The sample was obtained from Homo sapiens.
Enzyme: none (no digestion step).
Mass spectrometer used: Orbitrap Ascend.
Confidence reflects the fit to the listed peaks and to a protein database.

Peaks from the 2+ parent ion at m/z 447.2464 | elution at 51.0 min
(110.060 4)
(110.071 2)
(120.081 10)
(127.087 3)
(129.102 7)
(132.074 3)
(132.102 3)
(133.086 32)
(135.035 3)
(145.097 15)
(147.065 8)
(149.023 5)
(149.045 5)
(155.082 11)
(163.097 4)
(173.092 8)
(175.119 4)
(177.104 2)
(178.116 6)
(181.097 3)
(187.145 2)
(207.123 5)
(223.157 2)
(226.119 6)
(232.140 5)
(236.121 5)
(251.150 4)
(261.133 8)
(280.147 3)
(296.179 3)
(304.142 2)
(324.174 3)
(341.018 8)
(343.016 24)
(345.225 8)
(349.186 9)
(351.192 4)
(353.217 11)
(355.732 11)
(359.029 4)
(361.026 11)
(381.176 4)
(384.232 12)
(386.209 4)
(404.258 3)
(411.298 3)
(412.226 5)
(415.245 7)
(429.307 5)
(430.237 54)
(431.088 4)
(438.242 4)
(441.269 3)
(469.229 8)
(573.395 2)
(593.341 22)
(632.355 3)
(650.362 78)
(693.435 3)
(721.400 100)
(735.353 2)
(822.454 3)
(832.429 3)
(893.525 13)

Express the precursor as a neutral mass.
892.478 Da, found by subtracting 1.00728 from the m/z and multiplying the difference by 2.

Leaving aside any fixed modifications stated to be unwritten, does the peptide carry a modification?
None to report.

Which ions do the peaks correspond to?
  120.081 imm. F
  145.097 a2
  155.082 b2-H2O
  173.092 b2
  175.119 y1
  226.119 b3-H2O
  232.140 y2
  345.225 y3
  438.242 precursor-H2O^2
  593.341 y5
  632.355 y6-H2O
  650.362 y6
  721.400 y7
  822.454 y8

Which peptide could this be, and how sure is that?
ATAGFTIGR
Match probability: 0.99
Other possibilities: nothing close

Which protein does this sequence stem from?
Mediator of RNA polymerase II transcription subunit 12 (MED12, Q93074), residues 447 to 455.